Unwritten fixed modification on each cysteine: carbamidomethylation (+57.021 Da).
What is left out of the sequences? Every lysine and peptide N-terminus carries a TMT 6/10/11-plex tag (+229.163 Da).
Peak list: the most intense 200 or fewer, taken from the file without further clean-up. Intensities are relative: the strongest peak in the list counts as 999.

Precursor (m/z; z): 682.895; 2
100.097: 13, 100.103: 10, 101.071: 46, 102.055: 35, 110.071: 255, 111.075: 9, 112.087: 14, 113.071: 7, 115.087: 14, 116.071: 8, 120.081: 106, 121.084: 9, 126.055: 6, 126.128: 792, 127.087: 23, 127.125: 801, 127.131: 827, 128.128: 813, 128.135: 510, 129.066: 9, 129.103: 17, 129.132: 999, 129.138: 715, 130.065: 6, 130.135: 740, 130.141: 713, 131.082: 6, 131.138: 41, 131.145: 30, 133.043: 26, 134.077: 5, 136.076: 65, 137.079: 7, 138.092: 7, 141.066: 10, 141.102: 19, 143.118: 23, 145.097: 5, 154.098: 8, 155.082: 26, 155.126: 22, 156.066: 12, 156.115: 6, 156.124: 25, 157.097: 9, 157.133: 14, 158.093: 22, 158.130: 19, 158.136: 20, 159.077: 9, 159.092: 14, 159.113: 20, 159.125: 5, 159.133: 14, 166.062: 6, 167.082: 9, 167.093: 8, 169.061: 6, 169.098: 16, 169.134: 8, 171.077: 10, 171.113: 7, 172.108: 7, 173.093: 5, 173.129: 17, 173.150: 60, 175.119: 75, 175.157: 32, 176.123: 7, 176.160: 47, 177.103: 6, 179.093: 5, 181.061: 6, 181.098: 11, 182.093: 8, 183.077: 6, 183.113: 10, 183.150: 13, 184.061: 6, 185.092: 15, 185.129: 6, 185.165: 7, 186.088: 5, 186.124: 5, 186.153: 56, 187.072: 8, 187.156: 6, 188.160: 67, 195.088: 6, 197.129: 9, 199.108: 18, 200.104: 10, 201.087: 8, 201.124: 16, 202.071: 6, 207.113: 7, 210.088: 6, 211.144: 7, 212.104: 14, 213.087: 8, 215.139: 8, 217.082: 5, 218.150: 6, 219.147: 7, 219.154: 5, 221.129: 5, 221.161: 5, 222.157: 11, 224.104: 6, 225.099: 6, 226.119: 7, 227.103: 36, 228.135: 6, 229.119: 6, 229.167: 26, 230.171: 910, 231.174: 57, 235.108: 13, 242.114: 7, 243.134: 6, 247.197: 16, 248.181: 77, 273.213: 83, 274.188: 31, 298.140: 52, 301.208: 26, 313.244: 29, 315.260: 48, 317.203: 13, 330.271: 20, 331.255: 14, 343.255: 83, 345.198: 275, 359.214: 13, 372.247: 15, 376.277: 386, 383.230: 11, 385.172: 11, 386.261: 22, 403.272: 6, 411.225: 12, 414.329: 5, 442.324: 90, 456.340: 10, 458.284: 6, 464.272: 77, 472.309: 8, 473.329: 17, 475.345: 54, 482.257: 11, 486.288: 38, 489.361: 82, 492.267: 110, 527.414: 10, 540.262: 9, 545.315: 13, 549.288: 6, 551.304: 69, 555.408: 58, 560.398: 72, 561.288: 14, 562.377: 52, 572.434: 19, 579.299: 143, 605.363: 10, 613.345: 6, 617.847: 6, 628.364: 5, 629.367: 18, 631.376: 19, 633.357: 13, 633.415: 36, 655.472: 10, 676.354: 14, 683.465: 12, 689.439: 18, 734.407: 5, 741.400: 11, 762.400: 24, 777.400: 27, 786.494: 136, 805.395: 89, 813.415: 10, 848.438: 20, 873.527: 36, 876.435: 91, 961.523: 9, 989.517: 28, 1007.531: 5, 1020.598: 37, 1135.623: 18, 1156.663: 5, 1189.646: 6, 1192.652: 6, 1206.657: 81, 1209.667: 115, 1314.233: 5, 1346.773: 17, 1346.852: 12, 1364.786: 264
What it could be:
1. DFSPEALK (99%)
Formula: C57[13C]8H103N11[15N]2O18 | Monoisotopic mass: 1363.7753 Da | Precursor neutral mass: 1363.775 Da
Identified fragments:
102.055 immonium E
120.081 immonium F
121.084 immonium F 13C
126.128 tag reporter
127.125 tag reporter
127.131 tag reporter
128.128 tag reporter
128.135 tag reporter
129.132 tag reporter
129.138 tag reporter
130.135 tag reporter
130.141 tag reporter
131.138 tag reporter
131.145 tag reporter
230.171 whole tag
231.174 whole tag 13C
298.140 internal PEA
317.203 a1
345.198 b1
376.277 y1
385.172 internal SPEA
411.225 internal PEAL
464.272 a2
489.361 y2
492.267 b2
551.304 a3
560.398 y3
561.288 b3-H2O
579.299 b3
676.354 b4
689.439 y4
777.400 a5
786.494 y5
805.395 b5
848.438 a6
873.527 y6
876.435 b6
961.523 a7
989.517 b7
1020.598 y7
1364.786 p

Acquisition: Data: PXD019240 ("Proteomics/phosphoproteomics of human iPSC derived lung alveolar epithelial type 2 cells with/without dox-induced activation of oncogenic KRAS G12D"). Source species: Homo sapiens. Sample conditions: strain: iPSC line with NKX2-1 GFP and SFTPC tdTomato reporters; material: iPSC-derived alveolar epithelial type 2 cells; genotype: doxycycline-inducible KRAS G12D in AAVS1; extract: whole proteome; tmt mix: doxycycline vs vehicle. The proteins had been digested by trypsin. Spectra were acquired on Q Exactive HF-X. Fragments with a clear isotope pattern were recalculated as singly charged ions.